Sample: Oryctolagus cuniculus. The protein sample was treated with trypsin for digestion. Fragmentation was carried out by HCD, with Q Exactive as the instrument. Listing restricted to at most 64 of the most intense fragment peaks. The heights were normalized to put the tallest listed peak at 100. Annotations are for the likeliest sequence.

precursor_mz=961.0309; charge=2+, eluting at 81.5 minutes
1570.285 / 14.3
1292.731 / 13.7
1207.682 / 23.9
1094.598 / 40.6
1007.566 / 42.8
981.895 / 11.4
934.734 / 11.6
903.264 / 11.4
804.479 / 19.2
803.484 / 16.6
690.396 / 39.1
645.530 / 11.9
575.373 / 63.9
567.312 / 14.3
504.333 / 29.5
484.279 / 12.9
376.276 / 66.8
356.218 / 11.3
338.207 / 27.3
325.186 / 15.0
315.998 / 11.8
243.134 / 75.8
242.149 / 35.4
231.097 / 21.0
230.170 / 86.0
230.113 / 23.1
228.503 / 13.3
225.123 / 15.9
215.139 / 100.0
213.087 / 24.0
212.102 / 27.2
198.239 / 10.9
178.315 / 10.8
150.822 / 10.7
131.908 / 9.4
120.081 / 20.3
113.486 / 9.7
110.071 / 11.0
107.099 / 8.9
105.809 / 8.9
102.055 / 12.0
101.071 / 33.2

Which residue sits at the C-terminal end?
Lysine, K.

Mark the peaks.
y1 +K(+229.16) 376.28, y2 +Q 504.33, y3 +A 575.37, y4 +D 690.40, y5 +L 803.48, y7 +GF 1007.57, y8 +S 1094.60, y9 +L 1207.68, b2 +EL 243.13, b3 +L 356.22, b4 +Q 484.28, b2-H2O 225.12, b3-H2O 338.21, b5-H2O 567.31, a1 102.06, a2 215.14, internal QT-H2O 212.10, internal TE-H2O 213.09, internal QT 230.11, internal TE 231.10, internal LQ 242.15, Q immonium 101.07, F immonium 120.08, cleaved tag 230.17

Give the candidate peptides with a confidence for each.
ELLQTELSGFLDAQK(+229.16) (0.99)

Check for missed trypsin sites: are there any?
Missed sites: 0.

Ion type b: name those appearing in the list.
b2, b3 and b4.